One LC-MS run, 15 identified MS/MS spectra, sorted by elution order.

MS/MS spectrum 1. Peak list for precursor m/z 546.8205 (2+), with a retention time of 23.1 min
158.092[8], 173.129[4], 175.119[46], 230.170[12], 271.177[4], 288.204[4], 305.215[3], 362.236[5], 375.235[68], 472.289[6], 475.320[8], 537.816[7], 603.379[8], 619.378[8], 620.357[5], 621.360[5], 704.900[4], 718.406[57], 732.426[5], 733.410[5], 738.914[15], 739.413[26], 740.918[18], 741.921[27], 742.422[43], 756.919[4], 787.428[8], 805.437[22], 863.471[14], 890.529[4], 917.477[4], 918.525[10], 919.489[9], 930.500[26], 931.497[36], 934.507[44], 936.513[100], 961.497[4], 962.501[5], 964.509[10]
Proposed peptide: (+304.21)-GLQDSIR
Estimated confidence: 0.99
Marked peaks: {"375.235": "y(3)", "718.406": "b(4)", "175.119": "y(1)", "805.437": "b(5)", "918.525": "b(6)", "787.428": "b(5)-H2O", "475.320": "b(2)", "603.379": "b(3)", "158.092": "y(1)-NH3", "537.816": "precursor-H2O²⁺", "362.236": "b(1)", "288.204": "y(2)", "271.177": "y(2)-NH3", "890.529": "a(6)", "305.215": "intact tag"}

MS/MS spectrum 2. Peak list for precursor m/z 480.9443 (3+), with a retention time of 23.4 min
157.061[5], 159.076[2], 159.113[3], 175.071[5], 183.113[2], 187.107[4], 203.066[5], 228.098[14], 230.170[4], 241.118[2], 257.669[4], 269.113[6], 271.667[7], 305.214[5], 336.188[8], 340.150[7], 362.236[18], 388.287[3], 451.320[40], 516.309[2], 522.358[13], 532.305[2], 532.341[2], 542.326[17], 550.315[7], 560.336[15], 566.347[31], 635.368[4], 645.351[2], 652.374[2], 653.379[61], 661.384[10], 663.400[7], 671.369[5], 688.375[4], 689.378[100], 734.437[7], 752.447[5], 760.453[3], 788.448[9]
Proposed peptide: (+304.21)-GPTEVSDK(+304.21)
Estimated confidence: 0.99
Marked peaks: {"689.378": "b(4)", "653.379": "y(3)", "451.320": "y(1)", "566.347": "y(2)", "362.236": "b(1)", "542.326": "b(3)-H2O", "560.336": "b(3)", "661.384": "a(4)", "788.448": "b(5)", "734.437": "y(4)-H2O", "752.447": "y(4)", "671.369": "b(4)-H2O", "305.214": "intact tag", "175.071": "int(SD-CO)", "203.066": "int(SD)", "635.368": "y(3)-H2O", "187.107": "int(VS)", "159.113": "int(VS-CO)", "760.453": "a(5)", "532.341": "a(3)"}

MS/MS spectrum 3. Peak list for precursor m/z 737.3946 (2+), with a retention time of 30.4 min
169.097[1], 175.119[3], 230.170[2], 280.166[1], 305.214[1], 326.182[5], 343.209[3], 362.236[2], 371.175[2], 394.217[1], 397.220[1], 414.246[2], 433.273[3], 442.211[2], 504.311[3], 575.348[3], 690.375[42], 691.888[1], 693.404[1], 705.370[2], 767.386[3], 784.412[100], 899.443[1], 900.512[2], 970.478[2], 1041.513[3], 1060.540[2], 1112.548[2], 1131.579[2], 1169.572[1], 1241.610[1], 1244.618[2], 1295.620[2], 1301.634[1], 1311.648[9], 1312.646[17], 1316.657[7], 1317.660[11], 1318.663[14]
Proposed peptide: (+304.21)-GAAADPLC(+57.02)APAR
Estimated confidence: 0.99
Marked peaks: {"784.412": "y(7)", "690.375": "b(5)", "326.182": "y(3)-NH3", "175.119": "y(1)", "433.273": "b(2)", "1041.513": "y(10)", "575.348": "b(4)", "767.386": "y(7)-NH3", "504.311": "b(3)", "343.209": "y(3)", "1131.579": "b(9)", "362.236": "b(1)", "414.246": "y(4)", "1112.548": "y(11)", "1060.540": "b(8)", "900.512": "b(7)", "371.175": "int(PLC(+57.02))", "442.211": "int(PLC(+57.02)A)", "970.478": "y(9)", "397.220": "y(4)-NH3", "899.443": "y(8)", "169.097": "int(AP)", "305.214": "intact tag"}

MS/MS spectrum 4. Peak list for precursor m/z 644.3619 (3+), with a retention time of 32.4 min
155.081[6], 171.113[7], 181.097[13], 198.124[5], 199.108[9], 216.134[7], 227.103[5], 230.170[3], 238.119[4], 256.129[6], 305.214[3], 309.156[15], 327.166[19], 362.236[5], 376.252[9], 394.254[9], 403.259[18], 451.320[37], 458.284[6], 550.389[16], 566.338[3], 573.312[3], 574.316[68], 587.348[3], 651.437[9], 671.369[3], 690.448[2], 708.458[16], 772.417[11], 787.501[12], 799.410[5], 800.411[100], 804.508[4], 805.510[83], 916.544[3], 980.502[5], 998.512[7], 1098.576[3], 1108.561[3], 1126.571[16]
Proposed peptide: (+304.21)-GPDPEPTQPGTVK(+304.21)
Estimated confidence: 0.99
Marked peaks: {"800.411": "b(5)", "805.510": "y(5)", "574.316": "b(3)", "451.320": "y(1)", "327.166": "int(PTQ)", "403.259": "y(5)²⁺", "550.389": "y(2)", "708.458": "y(4)", "1126.571": "b(8)", "309.156": "int(PTQ-H2O)", "181.097": "int(PT-H2O)", "787.501": "y(5)-H2O", "772.417": "a(5)", "199.108": "int(PT)", "651.437": "y(3)", "394.254": "y(5)-H2O²⁺", "998.512": "b(7)", "171.113": "int(PT-CO)", "256.129": "int(PGT)", "458.284": "y(6)-H2O²⁺", "155.081": "int(PG)", "362.236": "b(1)", "227.103": "int(PE)", "980.502": "b(7)-H2O", "238.119": "int(PGT-H2O)", "305.214": "intact tag", "916.544": "y(6)-NH3", "671.369": "b(4)", "1108.561": "b(8)-H2O", "1098.576": "a(8)", "566.338": "y(8)²⁺", "690.448": "y(4)-H2O"}

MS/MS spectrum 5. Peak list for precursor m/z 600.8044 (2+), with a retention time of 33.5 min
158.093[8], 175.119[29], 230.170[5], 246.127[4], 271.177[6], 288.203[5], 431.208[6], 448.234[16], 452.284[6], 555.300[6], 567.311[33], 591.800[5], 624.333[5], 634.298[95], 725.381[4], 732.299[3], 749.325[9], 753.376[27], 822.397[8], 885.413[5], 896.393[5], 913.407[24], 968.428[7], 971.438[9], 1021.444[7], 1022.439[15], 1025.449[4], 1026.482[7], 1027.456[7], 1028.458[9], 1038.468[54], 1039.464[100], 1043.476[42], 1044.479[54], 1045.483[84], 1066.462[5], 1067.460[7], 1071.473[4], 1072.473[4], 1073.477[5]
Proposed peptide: (+304.21)-FDGEC(+57.02)LR
Estimated confidence: 0.99
Marked peaks: {"634.298": "y(5)", "567.311": "b(2)", "175.119": "y(1)", "753.376": "b(4)", "913.407": "b(5)", "448.234": "y(3)", "749.325": "y(6)", "158.093": "y(1)-NH3", "1026.482": "b(6)", "452.284": "b(1)", "431.208": "y(3)-NH3", "271.177": "y(2)-NH3", "591.800": "precursor-H2O²⁺", "624.333": "b(3)", "288.203": "y(2)", "885.413": "a(5)", "725.381": "a(4)", "732.299": "y(6)-NH3"}

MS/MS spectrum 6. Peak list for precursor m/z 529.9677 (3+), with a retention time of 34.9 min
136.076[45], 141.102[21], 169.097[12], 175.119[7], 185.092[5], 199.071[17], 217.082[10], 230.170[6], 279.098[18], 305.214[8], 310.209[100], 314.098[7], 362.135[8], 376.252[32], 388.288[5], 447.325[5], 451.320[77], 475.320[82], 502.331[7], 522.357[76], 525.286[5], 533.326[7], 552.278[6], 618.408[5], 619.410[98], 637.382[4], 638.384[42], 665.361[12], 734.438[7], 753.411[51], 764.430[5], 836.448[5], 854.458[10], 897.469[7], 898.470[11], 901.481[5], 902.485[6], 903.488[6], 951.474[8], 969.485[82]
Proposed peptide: (+304.21)-AVYDTDPAK(+304.21)
Estimated confidence: 0.99
Marked peaks: {"310.209": "y(3)²⁺", "619.410": "y(3)", "969.485": "b(6)", "475.320": "b(2)", "451.320": "y(1)", "522.357": "y(2)", "753.411": "b(4)", "136.076": "imm Y", "638.384": "b(3)", "376.252": "b(1)", "141.102": "int(PA-CO)", "279.098": "int(YD)", "199.071": "int(DT-H2O)", "169.097": "int(PA)", "217.082": "int(DT)", "854.458": "b(5)", "305.214": "intact tag", "951.474": "b(6)-H2O", "734.438": "y(4)", "836.448": "b(5)-H2O", "447.325": "a(2)"}

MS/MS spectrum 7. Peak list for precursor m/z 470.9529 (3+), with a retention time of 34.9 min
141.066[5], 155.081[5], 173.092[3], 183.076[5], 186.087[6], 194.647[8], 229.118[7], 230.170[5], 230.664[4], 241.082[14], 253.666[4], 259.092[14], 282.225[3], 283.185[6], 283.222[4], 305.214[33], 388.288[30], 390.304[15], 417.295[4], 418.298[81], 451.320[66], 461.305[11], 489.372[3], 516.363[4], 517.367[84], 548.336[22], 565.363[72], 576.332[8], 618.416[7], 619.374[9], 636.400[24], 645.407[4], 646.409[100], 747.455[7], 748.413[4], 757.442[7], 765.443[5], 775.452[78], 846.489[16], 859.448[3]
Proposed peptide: (+304.21)-IVEEANK(+304.21)
Estimated confidence: 0.99
Marked peaks: {"646.409": "b(3)", "517.367": "b(2)", "418.298": "b(1)", "775.452": "b(4)", "565.363": "y(2)", "451.320": "y(1)", "305.214": "intact tag", "636.400": "y(3)", "548.336": "y(2)-NH3", "846.489": "b(5)", "390.304": "a(1)", "241.082": "int(EE-H2O)", "259.092": "int(EE)", "619.374": "y(3)-NH3", "747.455": "a(4)", "757.442": "b(4)-H2O", "618.416": "a(3)", "229.118": "int(VE)", "283.185": "y(2)²⁺", "186.087": "int(AN)", "765.443": "y(4)", "748.413": "y(4)-NH3", "489.372": "a(2)"}

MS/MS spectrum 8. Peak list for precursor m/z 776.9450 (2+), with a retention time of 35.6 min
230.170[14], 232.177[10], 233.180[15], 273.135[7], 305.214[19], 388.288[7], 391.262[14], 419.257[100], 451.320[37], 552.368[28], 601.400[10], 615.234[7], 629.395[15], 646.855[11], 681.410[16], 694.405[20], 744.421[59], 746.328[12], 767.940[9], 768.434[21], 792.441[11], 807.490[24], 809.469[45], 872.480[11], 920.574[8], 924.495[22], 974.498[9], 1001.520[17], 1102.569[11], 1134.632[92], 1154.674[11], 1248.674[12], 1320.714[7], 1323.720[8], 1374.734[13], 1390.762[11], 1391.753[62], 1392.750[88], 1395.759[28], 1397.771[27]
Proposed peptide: (+304.21)-NPLDQETK(+304.21)
Estimated confidence: 0.99
Marked peaks: {"419.257": "b(1)", "1134.632": "y(7)", "744.421": "b(4)", "809.469": "y(4)", "451.320": "y(1)", "552.368": "y(2)", "924.495": "y(5)", "768.434": "precursor-NH3²⁺", "305.214": "intact tag", "1001.520": "b(6)", "681.410": "y(3)", "629.395": "b(3)", "391.262": "a(1)", "872.480": "b(5)", "792.441": "y(4)-NH3", "1102.569": "b(7)", "601.400": "a(3)", "767.940": "precursor-H2O²⁺"}

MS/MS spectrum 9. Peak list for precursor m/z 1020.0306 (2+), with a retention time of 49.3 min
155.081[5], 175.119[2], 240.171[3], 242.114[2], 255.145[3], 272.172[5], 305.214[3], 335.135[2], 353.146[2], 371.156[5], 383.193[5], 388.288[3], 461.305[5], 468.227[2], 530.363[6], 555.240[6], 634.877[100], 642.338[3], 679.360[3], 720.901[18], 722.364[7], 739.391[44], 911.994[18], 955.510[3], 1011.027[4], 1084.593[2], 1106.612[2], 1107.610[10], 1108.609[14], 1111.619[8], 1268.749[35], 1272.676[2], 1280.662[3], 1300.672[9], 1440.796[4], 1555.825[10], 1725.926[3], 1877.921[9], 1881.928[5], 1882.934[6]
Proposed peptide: (+42.01)-SSPGIDGDPK(+304.21)PPC(+57.02)LPR
Estimated confidence: 0.99
Marked peaks: {"634.877": "y(8)²⁺", "739.391": "y(6)", "1268.749": "y(8)", "911.994": "y(14)²⁺", "720.901": "y(10)²⁺", "1555.825": "y(11)", "1300.672": "b(10)", "722.364": "y(6)-NH3", "530.363": "int(PK(+304.21))", "555.240": "int(PGIDGD)", "383.193": "int(PGID)", "371.156": "b(4)", "272.172": "y(2)", "155.081": "int(PG)", "1011.027": "precursor-H2O²⁺", "1440.796": "y(10)", "305.214": "intact tag", "642.338": "y(5)", "1725.926": "y(13)", "955.510": "y(15)²⁺", "255.145": "y(2)-NH3", "353.146": "b(4)-H2O", "468.227": "int(PPC(+57.02)L)", "175.119": "y(1)", "242.114": "int(SPG)", "1272.676": "a(10)"}

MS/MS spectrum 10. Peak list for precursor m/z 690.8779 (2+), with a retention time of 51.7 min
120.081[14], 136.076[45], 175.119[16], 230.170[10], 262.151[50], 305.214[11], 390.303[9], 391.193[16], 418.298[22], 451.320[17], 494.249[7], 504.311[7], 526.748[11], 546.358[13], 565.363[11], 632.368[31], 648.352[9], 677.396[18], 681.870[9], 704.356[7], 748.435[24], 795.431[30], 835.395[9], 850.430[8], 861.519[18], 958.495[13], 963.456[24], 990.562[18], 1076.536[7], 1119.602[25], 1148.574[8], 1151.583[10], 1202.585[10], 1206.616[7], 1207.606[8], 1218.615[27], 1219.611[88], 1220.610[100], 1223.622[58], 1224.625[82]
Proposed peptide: (+304.21)-LQMALEESR
Estimated confidence: 0.99
Marked peaks: {"262.151": "y(2)", "1119.602": "b(7)", "748.435": "b(4)", "963.456": "y(8)", "418.298": "b(1)", "990.562": "b(6)", "677.396": "b(3)", "861.519": "b(5)", "175.119": "y(1)", "391.193": "y(3)", "546.358": "b(2)", "305.214": "intact tag", "835.395": "y(7)", "681.870": "precursor-H2O²⁺", "390.303": "a(1)", "704.356": "y(6)"}

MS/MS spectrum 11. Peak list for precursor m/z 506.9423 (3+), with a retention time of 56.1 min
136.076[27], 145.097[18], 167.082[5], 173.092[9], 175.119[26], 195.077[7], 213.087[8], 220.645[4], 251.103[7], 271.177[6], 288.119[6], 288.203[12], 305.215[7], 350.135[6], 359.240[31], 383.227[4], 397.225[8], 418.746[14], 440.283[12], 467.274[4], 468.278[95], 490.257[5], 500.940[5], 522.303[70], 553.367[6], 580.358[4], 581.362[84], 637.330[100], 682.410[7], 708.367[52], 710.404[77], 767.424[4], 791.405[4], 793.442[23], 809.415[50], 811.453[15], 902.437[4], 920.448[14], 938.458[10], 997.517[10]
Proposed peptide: (+304.21)-YLETADYAIR
Estimated confidence: 0.99
Marked peaks: {"637.330": "y(5)", "468.278": "b(1)", "581.362": "b(2)", "710.404": "b(3)", "522.303": "y(4)", "708.367": "y(6)", "809.415": "y(7)", "359.240": "y(3)", "136.076": "imm Y", "175.119": "y(1)", "793.442": "b(4)-H2O", "145.097": "int(TA-CO)", "811.453": "b(4)", "920.448": "y(8)-H2O", "440.283": "a(1)", "288.203": "y(2)", "997.517": "b(6)", "938.458": "y(8)", "173.092": "int(TA)", "682.410": "a(3)", "305.215": "intact tag", "350.135": "int(ADY)", "553.367": "a(2)", "288.119": "int(TAD)", "271.177": "y(2)-NH3", "500.940": "precursor-H2O³⁺", "791.405": "y(7)-H2O"}

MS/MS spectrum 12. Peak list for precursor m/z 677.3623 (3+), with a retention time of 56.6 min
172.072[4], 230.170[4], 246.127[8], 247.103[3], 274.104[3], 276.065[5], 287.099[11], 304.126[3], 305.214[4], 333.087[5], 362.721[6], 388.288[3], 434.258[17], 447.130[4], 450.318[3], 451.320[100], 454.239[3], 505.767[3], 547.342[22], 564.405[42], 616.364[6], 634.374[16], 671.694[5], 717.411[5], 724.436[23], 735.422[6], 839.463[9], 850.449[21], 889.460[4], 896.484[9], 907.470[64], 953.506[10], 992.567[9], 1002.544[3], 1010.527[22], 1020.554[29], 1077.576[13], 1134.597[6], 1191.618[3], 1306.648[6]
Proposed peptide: (+304.21)-EISTDGLGGGDC(+57.02)LK(+304.21)
Estimated confidence: 0.99
Marked peaks: {"451.320": "y(1)", "907.470": "b(6)", "564.405": "y(2)", "1020.554": "b(7)", "724.436": "y(3)", "1010.527": "y(7)", "547.342": "b(2)", "850.449": "b(5)", "434.258": "b(1)", "634.374": "b(3)", "1077.576": "b(8)", "287.099": "int(GGGD)", "953.506": "y(6)", "839.463": "y(4)", "896.484": "y(5)", "735.422": "b(4)", "1134.597": "b(9)", "1306.648": "b(11)", "362.721": "y(3)²⁺", "616.364": "b(3)-H2O", "717.411": "b(4)-H2O", "333.087": "int(GDC(+57.02))", "276.065": "int(DC(+57.02))", "671.694": "precursor-NH3³⁺", "172.072": "int(GGG)", "889.460": "b(6)-H2O", "305.214": "intact tag", "1191.618": "b(10)", "505.767": "y(7)²⁺", "1002.544": "b(7)-H2O", "274.104": "int(TDG)"}

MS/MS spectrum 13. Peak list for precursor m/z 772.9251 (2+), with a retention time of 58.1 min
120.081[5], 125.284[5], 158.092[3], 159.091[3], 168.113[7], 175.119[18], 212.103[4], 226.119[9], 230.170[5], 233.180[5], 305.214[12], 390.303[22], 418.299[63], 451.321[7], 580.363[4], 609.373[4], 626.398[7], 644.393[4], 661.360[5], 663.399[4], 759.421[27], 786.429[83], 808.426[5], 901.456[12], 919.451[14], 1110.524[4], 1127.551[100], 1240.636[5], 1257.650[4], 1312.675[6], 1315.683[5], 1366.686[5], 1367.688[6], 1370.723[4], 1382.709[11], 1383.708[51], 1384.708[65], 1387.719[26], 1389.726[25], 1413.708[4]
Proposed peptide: (+304.21)-LPEDC(+57.02)PQLLR
Estimated confidence: 0.99
Marked peaks: {"1127.551": "y(9)", "786.429": "y(6)", "418.299": "b(1)", "759.421": "b(4)", "390.303": "a(1)", "175.119": "y(1)", "919.451": "b(5)", "305.214": "intact tag", "901.456": "y(7)", "226.119": "int(PQ)", "626.398": "y(5)", "1370.723": "b(9)", "644.393": "b(3)", "1110.524": "y(9)-NH3", "609.373": "y(5)-NH3", "1257.650": "b(8)", "158.092": "y(1)-NH3"}

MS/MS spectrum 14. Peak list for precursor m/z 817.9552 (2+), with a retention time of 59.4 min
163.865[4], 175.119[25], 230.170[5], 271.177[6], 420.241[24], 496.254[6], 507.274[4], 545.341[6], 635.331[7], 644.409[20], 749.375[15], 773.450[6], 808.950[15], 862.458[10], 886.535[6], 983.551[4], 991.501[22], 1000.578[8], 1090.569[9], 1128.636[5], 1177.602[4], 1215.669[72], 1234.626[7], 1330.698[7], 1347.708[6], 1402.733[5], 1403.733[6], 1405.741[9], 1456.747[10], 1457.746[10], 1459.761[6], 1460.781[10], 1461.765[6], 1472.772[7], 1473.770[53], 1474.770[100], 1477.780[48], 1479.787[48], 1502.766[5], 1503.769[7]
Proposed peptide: (+304.21)-DSQNLEVSGLLR
Estimated confidence: 0.99
Marked peaks: {"1215.669": "y(11)", "175.119": "y(1)", "420.241": "b(1)", "991.501": "b(6)", "644.409": "y(6)", "808.950": "precursor-H2O²⁺", "749.375": "b(4)", "1460.781": "b(11)", "862.458": "b(5)", "1090.569": "b(7)", "1000.578": "y(9)", "635.331": "b(3)", "1234.626": "b(9)", "773.450": "y(7)", "545.341": "y(5)", "886.535": "y(8)", "1347.708": "b(10)", "271.177": "y(2)-NH3", "1128.636": "y(10)", "1177.602": "b(8)", "983.551": "y(9)-NH3", "507.274": "b(2)"}

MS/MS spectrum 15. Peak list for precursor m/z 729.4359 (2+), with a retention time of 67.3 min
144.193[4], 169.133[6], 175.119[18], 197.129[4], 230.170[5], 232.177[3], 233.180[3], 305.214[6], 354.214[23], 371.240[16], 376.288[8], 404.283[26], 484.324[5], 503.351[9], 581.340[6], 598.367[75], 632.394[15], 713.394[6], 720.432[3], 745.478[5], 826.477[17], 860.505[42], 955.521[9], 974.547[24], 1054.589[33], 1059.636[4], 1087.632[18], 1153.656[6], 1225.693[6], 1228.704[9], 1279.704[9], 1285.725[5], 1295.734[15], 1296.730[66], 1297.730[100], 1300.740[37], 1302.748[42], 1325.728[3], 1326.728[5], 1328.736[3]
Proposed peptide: (+304.21)-VVELDNIPVR
Estimated confidence: 0.99
Marked peaks: {"598.367": "y(5)", "860.505": "b(5)", "1054.589": "y(9)", "404.283": "b(1)", "974.547": "b(6)", "354.214": "y(3)-NH3", "1087.632": "b(7)", "175.119": "y(1)", "826.477": "y(7)", "371.240": "y(3)", "632.394": "b(3)", "503.351": "b(2)", "955.521": "y(8)", "376.288": "a(1)", "169.133": "int(PV-CO)", "305.214": "intact tag", "581.340": "y(5)-NH3", "713.394": "y(6)", "745.478": "b(4)", "484.324": "y(4)", "1059.636": "a(7)", "197.129": "int(PV)", "720.432": "precursor-H2O²⁺"}

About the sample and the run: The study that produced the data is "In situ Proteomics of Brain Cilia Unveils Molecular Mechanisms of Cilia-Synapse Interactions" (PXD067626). The sample comes from Mus musculus. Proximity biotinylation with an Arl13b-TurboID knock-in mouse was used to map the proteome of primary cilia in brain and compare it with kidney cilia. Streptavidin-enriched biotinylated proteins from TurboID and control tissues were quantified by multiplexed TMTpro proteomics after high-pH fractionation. Sample conditions: extract: streptavidin-enriched biotinylated proteins; fraction: fraction 4. Protein digestion was performed with trypsin. Fragmentation technique: HCD.